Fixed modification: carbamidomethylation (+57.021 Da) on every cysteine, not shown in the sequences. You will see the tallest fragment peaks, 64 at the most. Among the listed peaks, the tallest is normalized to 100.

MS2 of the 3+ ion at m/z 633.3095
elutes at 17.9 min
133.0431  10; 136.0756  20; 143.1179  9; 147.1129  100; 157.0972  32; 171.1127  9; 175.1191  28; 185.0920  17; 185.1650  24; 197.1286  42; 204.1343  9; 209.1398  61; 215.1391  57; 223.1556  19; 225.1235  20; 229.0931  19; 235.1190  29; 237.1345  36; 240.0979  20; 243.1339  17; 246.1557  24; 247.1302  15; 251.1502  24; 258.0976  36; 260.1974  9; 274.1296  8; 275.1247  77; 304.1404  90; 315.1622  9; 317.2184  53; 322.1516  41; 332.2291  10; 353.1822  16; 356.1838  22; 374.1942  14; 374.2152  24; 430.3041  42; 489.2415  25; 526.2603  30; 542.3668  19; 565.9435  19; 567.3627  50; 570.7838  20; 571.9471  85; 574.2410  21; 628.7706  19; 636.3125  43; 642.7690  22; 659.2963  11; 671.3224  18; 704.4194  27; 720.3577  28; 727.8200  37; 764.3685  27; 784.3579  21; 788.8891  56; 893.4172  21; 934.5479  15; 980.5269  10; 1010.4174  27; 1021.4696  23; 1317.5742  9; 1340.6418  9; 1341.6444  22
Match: SPHHVAECFEHHIGIK
Match probability: 0.99
Modified residues: only the fixed ones
Formula: C84H124N26O23S
Theoretical neutral mass: 1896.9053 Da
Intensity explained: 42%
Backbone bonds with an ion: 13 of 15
Source protein: Glutathione peroxidase (VSAL_II0564, B6ERI5)
Organism: Aliivibrio salmonicida
Peak identities:
147.11: y1
304.14: b3-H2O
571.95: y14³⁺
788.89: y13²⁺
317.22: y3
567.36: y5
430.30: y4
322.15: b3
157.10: a2
526.26: y13³⁺
720.36: y12²⁺
704.42: y6
570.78: y9²⁺
671.32: PHHVAE internal
185.09: b2
374.19: HHV internal
980.53: y8
133.04: Imm-C(cam)
260.20: y2
1340.64: y11
315.16: b6²⁺

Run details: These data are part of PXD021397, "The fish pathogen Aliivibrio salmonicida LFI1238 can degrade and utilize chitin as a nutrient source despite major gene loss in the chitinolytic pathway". Sample source (organism): Aliivibrio salmonicida LFI1238. The sample: strain: LFI1238; medium: minimal medium with 1% beta-chitin as sole carbon source; time: mid-exponential phase. Digestion of the proteins employed trypsin. Recorded with HCD fragmentation (instrument: Q Exactive).